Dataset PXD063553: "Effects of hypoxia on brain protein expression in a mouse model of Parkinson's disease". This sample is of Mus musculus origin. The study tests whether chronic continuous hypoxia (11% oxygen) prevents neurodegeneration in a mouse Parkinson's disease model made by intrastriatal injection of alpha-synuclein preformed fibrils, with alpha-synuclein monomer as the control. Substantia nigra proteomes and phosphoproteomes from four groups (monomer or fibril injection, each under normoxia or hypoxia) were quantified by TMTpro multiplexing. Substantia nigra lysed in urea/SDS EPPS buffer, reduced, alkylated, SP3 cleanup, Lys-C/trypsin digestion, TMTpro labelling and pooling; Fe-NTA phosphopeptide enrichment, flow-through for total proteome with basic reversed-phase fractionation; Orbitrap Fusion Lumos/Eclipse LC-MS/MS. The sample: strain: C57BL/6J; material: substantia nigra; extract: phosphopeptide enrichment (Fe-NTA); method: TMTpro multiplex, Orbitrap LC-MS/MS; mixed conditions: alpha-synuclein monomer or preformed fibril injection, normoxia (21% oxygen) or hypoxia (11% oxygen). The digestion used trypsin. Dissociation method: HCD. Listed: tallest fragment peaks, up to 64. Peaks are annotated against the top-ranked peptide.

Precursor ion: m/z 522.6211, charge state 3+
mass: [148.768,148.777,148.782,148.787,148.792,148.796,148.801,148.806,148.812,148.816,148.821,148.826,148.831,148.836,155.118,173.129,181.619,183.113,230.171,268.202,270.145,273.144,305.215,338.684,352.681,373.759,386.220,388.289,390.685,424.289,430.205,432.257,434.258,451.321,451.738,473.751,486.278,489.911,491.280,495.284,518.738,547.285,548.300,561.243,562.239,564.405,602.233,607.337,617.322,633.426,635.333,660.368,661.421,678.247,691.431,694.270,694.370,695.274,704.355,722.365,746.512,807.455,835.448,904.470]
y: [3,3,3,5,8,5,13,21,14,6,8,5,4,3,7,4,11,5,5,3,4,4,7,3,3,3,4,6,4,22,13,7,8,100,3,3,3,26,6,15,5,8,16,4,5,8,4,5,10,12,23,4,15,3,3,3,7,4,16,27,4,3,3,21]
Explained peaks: 305.215 tag ion | 373.759 y4-H3PO4++ | 434.258 b1 | 451.321 y1 | 491.280 b2 | 548.300 b3 | 564.405 y2 | 607.337 a4 | 617.322 b4-H2O | 633.426 y3-H3PO4 | 635.333 b4 | 694.370 a5 | 704.355 b5-H2O | 722.365 b5 | 746.512 y4-H3PO4 | 807.455 a6 | 835.448 b6 | 904.470 b7-H3PO4
Matches:
#1 (tmtpro)-EGGSSLS(ph)IK(tmtpro), probability 99%
Monoisotopic mass: 1564.8359 Da
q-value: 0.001
From protein: Insulin receptor (Insr, P15208)
Residues: 1334-1342